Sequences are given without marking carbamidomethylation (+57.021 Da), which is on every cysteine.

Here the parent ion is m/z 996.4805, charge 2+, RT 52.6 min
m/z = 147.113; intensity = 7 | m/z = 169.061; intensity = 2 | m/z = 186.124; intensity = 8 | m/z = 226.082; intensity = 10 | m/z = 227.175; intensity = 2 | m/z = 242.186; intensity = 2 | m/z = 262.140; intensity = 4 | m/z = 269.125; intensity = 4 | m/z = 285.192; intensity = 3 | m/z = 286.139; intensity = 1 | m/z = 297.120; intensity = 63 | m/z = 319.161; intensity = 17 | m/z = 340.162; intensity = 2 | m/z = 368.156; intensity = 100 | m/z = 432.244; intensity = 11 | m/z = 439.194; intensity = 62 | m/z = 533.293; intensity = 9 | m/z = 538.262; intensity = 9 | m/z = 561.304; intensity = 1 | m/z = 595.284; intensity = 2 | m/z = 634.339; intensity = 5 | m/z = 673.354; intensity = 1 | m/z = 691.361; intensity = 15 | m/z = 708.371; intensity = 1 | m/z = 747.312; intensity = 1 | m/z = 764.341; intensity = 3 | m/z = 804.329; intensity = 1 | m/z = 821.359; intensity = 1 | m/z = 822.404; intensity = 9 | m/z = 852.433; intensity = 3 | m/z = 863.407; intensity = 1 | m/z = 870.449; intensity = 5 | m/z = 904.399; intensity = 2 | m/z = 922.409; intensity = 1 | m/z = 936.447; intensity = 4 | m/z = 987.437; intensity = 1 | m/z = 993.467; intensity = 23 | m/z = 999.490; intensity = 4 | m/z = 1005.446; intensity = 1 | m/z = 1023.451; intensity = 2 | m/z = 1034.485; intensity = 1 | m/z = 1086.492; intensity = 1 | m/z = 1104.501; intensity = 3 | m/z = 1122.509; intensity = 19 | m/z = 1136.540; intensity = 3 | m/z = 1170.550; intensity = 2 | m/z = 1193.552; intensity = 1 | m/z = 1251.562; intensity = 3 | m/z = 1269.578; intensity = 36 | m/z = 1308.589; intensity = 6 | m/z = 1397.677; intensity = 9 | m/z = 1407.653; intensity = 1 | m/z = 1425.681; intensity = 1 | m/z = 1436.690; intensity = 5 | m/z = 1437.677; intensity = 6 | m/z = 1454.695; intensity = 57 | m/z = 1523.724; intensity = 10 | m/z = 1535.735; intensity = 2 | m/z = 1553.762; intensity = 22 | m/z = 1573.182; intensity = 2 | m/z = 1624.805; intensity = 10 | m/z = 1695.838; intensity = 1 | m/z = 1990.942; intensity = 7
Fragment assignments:
147.113,y1
169.061,b2
186.124,int. GK
226.082,b3
262.140,y2
269.125,a4
285.192,int. VGK
286.139,int. LGD
297.120,b4
319.161,y3
340.162,a5
368.156,b5
432.244,y4
439.194,b6
533.293,y5
538.262,b7
595.284,b8
634.339,y6
673.354,y7-H2O
691.361,y7
822.404,y8
852.433,b10-H2O
870.449,b10
936.447,y9
993.467,y10
999.490,b11
1104.501,y11-H2O
1122.509,y11
1170.550,b13
1251.562,y12-H2O
1269.578,y12
1397.677,y13
1436.690,y14-H2O
1437.677,y14-NH3
1454.695,y14
1553.762,y15
1624.805,y16
1695.838,y17
Best hit: AN[Ammonia-loss]GAAAVGKFEGNMGTTLGDK (prob. 75%) or anything else (prob. 25%)
Precursor neutral mass: 1990.946 Da

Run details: The sample was taken from Schistosoma mansoni. Conditions of this sample: material: esophageal fragment; time: adult, 45 days after mouse infection. Proteins were subjected to digestion with trypsin.